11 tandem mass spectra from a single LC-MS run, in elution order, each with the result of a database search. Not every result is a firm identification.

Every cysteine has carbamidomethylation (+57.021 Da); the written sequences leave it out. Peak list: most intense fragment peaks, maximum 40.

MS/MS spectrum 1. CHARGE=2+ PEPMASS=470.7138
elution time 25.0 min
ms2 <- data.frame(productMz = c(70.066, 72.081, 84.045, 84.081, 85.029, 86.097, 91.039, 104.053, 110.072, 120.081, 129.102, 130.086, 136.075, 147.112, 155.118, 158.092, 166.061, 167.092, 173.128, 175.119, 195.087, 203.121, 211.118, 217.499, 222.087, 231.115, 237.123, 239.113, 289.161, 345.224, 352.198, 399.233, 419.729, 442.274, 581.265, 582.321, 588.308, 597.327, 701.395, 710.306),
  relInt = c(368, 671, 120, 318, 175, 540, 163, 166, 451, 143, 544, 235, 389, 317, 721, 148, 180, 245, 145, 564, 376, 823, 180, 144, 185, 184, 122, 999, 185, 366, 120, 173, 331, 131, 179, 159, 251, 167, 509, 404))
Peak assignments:
175.119 y1 +R
289.161 y2 +N
581.265 y4 +YE
710.306 y5 +E
231.115 b2 +VM
158.092 y1-NH3
203.121 a2
72.081 imm V
84.045 imm E-H2O
104.053 imm M
136.075 imm Y
Potential peptides:
1. VMEYENR 99%
Mods: none
Bond coverage: 4 of 6
Organism: Mus musculus

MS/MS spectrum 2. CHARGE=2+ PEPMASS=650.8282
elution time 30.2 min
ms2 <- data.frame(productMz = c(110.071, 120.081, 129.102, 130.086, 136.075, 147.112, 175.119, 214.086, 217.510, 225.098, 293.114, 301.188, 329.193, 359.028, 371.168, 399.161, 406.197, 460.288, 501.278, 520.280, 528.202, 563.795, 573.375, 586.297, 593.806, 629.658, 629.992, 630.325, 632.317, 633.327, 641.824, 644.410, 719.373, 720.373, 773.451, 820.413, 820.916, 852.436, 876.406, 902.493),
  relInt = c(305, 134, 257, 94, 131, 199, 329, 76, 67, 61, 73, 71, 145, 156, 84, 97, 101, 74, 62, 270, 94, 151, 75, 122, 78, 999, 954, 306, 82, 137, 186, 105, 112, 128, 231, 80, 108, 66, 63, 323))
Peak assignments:
175.119 y1 +R
460.288 y4 +TAL
573.375 y5 +I
644.410 y6 +A
773.451 y7 +E
902.493 y8 +E
520.280 y9++ +H
563.795 y10++ +S
399.161 b4
528.202 b5 +E
371.168 a4
641.824 parent-H2O++
110.071 imm H
Potential peptides:
1. SSSHEEAITALR 99%
Mods: none
Bond coverage: 8 of 11
Organism: Mus musculus

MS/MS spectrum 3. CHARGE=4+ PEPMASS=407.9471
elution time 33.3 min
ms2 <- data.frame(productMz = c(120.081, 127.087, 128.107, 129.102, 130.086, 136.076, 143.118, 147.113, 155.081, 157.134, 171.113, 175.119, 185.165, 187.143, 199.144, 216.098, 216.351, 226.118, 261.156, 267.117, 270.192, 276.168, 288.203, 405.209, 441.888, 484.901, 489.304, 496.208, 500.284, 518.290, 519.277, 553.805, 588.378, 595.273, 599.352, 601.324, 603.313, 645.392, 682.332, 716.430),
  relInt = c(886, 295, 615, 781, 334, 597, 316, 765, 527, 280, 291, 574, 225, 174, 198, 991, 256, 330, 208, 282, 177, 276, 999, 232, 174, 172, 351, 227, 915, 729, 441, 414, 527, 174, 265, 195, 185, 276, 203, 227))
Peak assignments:
175.119 y1 +R
276.168 y2 +T
405.209 y3 +E
518.290 y4 +I
500.284 y4-H2O
120.081 imm F
Potential peptides:
1. GTEEFSHSVHIETR 90%
Mods: none
Bond coverage: 4 of 13
Organism: Mus musculus

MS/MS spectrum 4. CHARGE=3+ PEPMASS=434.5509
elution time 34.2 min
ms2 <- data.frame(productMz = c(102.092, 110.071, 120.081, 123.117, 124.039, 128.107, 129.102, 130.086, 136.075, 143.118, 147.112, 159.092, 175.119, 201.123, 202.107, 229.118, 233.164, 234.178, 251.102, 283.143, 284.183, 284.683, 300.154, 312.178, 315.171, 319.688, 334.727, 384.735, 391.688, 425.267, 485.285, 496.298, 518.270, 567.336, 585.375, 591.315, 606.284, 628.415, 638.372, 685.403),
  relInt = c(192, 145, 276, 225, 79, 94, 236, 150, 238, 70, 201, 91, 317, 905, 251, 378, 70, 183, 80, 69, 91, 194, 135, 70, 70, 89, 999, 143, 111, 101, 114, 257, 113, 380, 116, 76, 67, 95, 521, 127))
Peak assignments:
147.112 y1 +K
518.270 y4 +WQG
129.102 y1-H2O
130.086 y1-NH3
315.171 y3-NH3
110.071 imm H
136.075 imm Y
159.092 imm W
Potential peptides:
1. GQHYANIWQGK 60%
2. anything else 40%

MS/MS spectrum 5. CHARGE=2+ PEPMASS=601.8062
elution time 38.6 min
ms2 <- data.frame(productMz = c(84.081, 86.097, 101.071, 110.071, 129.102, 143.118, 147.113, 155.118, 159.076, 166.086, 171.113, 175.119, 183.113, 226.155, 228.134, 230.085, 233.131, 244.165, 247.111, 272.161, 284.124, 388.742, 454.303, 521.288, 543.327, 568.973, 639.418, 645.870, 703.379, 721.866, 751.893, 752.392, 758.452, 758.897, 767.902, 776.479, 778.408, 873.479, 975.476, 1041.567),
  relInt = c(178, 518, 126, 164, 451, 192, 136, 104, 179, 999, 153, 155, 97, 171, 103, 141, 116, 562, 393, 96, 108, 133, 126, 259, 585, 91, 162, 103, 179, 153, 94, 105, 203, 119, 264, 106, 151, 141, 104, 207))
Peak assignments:
147.113 y1 +K
975.476 y8
228.134 b2 +VQ
129.102 y1-H2O
84.081 imm K-NH3
86.097 imm L/I
101.071 imm Q
Potential peptides:
1. VQSYYSNLTK 60%
2. anything else 40%
Another precursor seems to contribute: VM(+15.99)LGETNPADSKPGTIR, 3+, precursor 601.31. Ions: y1 175.119, b2 247.111, y5 543.327, y7 758.452, y8 873.479, y10 1041.567

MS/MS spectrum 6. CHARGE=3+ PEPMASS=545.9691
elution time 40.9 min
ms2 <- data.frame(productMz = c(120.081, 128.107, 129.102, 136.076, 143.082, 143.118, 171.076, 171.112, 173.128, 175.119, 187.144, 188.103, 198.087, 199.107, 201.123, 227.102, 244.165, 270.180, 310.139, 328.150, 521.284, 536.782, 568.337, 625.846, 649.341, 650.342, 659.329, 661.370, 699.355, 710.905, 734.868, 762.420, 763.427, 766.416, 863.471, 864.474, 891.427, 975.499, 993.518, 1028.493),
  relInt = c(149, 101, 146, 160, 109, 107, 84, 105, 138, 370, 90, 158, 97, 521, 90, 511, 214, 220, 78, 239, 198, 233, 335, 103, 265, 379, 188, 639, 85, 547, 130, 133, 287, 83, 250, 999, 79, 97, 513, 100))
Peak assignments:
175.119 y1 +R
568.337 y9++
625.846 y10++ +D
661.370 y11++ +A
710.905 y12++ +V
198.087 b2-H2O
188.103 a2
Potential peptides:
1. NTVADDRVQLHVLR 90%
Mods: none
Bond coverage: 5 of 13
Organism: Mus musculus

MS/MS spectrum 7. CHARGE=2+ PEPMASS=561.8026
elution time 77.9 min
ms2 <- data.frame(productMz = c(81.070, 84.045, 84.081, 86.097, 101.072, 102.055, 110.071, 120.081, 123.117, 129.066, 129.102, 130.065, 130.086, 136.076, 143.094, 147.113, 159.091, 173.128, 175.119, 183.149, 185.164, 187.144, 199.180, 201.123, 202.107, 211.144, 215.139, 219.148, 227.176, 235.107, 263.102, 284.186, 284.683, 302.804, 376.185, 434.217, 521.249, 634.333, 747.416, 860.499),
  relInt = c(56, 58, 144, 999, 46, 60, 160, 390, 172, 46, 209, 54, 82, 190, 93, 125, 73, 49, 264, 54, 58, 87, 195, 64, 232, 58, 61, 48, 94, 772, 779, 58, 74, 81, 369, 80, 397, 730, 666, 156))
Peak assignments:
175.119 y1 +R
434.217 y3 +CV
521.249 y4 +S
634.333 y5 +L
747.416 y6 +I
860.499 y7 +I
263.102 b2 +DF
376.185 b3 +I
235.107 a2
173.128 internal-LS-CO
199.180 internal-II-CO
201.123 internal-LS
227.176 internal-II
86.097 imm L/I
120.081 imm F
Potential peptides:
1. DFIILSCVR 99%
Mods: only the fixed ones
Bond coverage: 6 of 8
Organism: Mus musculus

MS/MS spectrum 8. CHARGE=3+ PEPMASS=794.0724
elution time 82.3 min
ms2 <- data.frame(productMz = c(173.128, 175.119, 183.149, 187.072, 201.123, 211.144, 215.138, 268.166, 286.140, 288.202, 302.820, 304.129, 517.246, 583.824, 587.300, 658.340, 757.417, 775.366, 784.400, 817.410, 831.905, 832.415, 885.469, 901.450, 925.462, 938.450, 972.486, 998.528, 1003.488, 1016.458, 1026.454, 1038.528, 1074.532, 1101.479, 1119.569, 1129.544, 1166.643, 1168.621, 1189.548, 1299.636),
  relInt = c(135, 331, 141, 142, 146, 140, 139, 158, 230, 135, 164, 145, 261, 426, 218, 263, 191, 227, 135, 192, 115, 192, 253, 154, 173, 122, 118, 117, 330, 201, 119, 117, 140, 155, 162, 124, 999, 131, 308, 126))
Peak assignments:
175.119 y1 +R
587.300 y4 +HFQ
658.340 y5 +A
757.417 y6 +V
885.469 y7 +Q
1166.643 y10 +PAL
583.824 y10++
1101.479 b9
Potential peptides:
1. EMKGDFM(+15.99)FVIPALQVAHFQR 60%
2. EM(+15.99)KGDFMFVIPALQVAHFQR 30%
Too few site-determining ions to place the modification firmly.
Organism: Mus musculus

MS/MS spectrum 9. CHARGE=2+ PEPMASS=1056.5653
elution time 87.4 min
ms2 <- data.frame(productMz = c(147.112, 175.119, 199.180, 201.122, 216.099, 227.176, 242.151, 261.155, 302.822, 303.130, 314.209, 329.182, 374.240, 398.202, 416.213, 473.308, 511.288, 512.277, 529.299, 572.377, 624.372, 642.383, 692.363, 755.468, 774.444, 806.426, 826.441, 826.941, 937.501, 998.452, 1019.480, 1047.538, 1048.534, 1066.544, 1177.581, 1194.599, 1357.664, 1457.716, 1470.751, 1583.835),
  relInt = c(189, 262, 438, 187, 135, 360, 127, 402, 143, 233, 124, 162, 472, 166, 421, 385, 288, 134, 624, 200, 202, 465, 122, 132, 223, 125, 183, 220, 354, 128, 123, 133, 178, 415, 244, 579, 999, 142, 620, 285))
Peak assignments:
147.112 y1 +K
261.155 y2 +N
374.240 y3 +L
473.308 y4 +V
572.377 y5 +V
774.444 y7 +SD
937.501 y8 +Y
1066.544 y9 +E
1194.599 y10 +Q
1357.664 y11 +Y
1470.751 y12 +L
1583.835 y13 +L
227.176 b2 +LI
314.209 b3 +S
529.299 b5 +SQ
642.383 b6 +L
755.468 b7 +L
1048.534 y9-H2O
1177.581 y10-NH3
511.288 b5-H2O
512.277 b5-NH3
624.372 b6-H2O
199.180 a2
201.122 internal-IS
216.099 internal-SQ
242.151 internal-QL
303.130 internal-SSQ
329.182 internal-SQL
416.213 internal-ISSQ
Potential peptides:
1. LISSQLLYQEYSDVVLNK 99%
Mods: none
Bond coverage: 14 of 17
Organism: Mus musculus

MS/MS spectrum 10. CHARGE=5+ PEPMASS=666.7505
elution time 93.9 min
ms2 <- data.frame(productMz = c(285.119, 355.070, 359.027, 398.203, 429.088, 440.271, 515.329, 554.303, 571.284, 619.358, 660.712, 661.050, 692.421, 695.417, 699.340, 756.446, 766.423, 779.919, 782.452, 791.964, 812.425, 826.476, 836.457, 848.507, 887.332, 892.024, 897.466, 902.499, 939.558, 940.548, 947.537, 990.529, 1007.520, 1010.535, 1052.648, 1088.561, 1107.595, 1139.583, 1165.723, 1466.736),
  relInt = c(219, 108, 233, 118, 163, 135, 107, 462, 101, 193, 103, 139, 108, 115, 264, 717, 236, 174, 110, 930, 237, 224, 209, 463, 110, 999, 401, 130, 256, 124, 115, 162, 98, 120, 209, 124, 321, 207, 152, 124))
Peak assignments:
1466.736 y12
1088.561 y18++
571.284 b5
699.340 b6 +Q
812.425 b7 +I
398.203 b7-NH3++
Potential peptides:
1. GRDLEQILTQYTAFVKPAFEEFCLPTKK 60%
2. anything else 40%
Another precursor seems to contribute: ILPIMFPALYR, 2+, precursor 667.39. Ions: y5 619.358, y6 766.423, y7 897.466, y9 1107.595

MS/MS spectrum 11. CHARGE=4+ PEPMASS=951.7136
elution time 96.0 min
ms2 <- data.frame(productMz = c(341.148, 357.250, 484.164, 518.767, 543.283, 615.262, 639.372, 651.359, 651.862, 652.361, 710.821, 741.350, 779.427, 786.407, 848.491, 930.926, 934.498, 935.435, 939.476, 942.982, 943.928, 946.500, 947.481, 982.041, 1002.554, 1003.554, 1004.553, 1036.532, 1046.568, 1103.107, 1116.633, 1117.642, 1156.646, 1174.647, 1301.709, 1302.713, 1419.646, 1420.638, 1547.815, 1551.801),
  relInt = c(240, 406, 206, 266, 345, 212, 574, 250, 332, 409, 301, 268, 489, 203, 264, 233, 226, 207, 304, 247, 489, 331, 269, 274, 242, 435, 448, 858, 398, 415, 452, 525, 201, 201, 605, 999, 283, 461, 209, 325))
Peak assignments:
939.476 y9
1036.532 y10 +P
518.767 y10++
741.350 y14++
1302.713 b11
651.862 b11++
652.361 b11++ iso1
Potential peptides:
1. LVLNKNPVNYFAEVEQMAFDPSNM(+15.99)PPGIEPSPDK 55%
2. LVLNKNPVNYFAEVEQM(+15.99)AFDPSNMPPGIEPSPDK 5%
3. anything else 40%
Too few site-determining ions to place the modification firmly.
Another precursor seems to contribute: IANLMHVPPSLFTEPNEISQYLPIK, 3+, precursor 951.17. Ions: y3 357.250, b7 779.427, y7 848.491, y11 1301.709

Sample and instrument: Species of origin: Mus musculus. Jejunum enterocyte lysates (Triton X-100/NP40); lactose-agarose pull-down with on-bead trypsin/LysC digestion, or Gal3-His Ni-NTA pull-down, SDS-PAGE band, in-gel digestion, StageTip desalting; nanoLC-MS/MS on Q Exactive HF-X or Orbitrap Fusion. Conditions of this sample: strain: C57BL/6; material: jejunum enterocytes. The protease here was trypsin. Ion dissociation was performed by HCD.